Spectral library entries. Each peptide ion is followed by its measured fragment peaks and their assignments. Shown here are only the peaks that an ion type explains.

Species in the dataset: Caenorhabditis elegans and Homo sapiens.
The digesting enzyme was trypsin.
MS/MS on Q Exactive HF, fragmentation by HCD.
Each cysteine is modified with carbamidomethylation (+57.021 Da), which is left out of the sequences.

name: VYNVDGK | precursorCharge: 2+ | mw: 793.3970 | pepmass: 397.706
* [72.081, 1000] immonium V
* [84.081, 325] immonium K-NH3
* [88.040, 184] immonium D
* [129.102, 332] y1-H2O
* [130.087, 157] y1-NH3
* [136.076, 940] immonium Y
* [147.113, 307] y1
* [186.124, 185] y2-H2O
* [204.134, 337] y2
* [235.144, 332] a2
* [319.161, 270] y3
* [418.231, 80] y4
* [532.274, 170] y5
* [695.337, 123] y6
Confidence in the match: almost certain, 99%